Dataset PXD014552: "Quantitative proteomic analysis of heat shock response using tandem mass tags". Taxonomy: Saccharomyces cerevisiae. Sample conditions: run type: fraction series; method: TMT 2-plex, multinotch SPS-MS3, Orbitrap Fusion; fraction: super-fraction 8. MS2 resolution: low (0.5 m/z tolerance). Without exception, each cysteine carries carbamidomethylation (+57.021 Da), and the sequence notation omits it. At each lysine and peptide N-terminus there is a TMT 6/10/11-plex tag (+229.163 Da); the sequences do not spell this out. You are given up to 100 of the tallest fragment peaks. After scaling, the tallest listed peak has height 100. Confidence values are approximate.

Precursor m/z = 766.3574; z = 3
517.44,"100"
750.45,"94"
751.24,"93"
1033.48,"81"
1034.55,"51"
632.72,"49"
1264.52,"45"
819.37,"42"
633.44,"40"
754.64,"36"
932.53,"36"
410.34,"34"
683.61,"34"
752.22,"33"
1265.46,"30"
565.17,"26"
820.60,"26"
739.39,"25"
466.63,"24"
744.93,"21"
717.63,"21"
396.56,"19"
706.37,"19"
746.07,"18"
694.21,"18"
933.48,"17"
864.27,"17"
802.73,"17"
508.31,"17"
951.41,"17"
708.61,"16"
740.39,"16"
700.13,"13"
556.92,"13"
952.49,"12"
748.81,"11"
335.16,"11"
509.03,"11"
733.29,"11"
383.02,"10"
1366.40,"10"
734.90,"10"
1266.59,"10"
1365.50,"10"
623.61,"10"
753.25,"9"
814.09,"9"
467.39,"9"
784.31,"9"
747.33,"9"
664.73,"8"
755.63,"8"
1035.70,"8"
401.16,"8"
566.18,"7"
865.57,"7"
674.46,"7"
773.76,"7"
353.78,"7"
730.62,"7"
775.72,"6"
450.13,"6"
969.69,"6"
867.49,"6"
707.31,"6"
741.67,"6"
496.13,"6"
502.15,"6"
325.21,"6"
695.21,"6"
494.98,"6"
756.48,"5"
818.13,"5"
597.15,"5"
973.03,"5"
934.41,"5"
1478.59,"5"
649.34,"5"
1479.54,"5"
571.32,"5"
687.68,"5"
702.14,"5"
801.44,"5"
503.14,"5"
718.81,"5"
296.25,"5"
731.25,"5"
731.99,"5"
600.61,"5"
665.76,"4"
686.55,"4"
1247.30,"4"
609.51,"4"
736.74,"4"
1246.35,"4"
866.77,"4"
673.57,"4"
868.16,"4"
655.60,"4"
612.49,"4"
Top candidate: GTNM(ox)GILTPSESLGEDDCR
Match confidence: 0.99
PTMs: oxidation on M4 | Molecular formula: C89[13C]4H154N25[15N]O37S2 | Calculated mass: 2296.0514 Da | Precursor mass error: -0.5 ppm | Matched intensity: 57% | Species: Saccharomyces cerevisiae | Observed mass: 2296.050 Da
Assigned peaks: {"335.16": "y2", "410.34": "b6^2", "450.13": "y3", "502.15": "b3", "517.44": "b8^2", "556.92": "b9-H2O^2", "565.17": "y4", "566.18": "y4 isotope", "632.72": "y11^2", "649.34": "b4", "683.61": "y12^2", "694.21": "y5", "695.21": "y5 isotope", "706.37": "b5", "707.31": "b5 isotope", "717.63": "b12^2", "733.29": "y6-H2O", "751.24": "y6", "752.22": "y6 isotope", "801.44": "b6-H2O", "802.73": "b14^2", "819.37": "b6", "864.27": "y7", "932.53": "b7", "933.48": "b7 isotope", "951.41": "y8", "952.49": "y8 isotope", "973.03": "b17-H2O^2", "1033.48": "b8", "1034.55": "b8 isotope", "1264.52": "y11", "1265.46": "y11 isotope", "1365.50": "y12", "1366.40": "y12 isotope", "1478.59": "y13", "1479.54": "y13 isotope"}